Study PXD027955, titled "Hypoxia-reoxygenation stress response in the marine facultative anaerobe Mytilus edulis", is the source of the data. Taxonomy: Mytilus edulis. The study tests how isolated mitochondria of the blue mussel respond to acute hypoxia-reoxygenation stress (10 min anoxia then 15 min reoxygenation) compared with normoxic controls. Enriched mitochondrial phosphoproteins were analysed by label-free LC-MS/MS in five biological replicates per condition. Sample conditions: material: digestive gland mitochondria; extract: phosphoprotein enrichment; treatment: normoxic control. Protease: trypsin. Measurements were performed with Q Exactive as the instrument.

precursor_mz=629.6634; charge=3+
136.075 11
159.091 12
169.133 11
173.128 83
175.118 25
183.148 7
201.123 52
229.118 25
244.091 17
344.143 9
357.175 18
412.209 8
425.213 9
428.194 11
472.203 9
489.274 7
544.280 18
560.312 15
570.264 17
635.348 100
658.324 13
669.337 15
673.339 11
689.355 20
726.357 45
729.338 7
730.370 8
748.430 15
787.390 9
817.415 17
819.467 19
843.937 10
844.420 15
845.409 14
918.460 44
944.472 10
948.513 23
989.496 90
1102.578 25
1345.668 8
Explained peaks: a2 (173.128) | y1 (175.118) | b2 (201.123) | internal LD (229.118) | internal DQ (244.091) | internal DID (344.143) | internal IDQ (357.175) | internal DIDQ (472.203) | y4 (489.274) | y5 (560.312) | y12(2+) (673.339) | y6 (689.355) | y14(2+) (787.390) | y7 (817.415) | y15(2+) (843.937) | y8 (918.460) | y9 (989.496) | y10 (1102.578) | y12 (1345.668)
Best candidate: SLLDIDQIATQEAAKDR
Confidence: 0.99
Formula: C79H135N23O30
Precursor mass error: -3.3 ppm
Matched intensity: 56%
Backbone bonds with an ion: 11 of 16
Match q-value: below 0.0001
Source protein: PARP9 (MEDL_4745, A0A8S3PZ66)
Species: Mytilus edulis
Order taken from the database: S1-L2, D4-I5, D6-Q7, A14-D16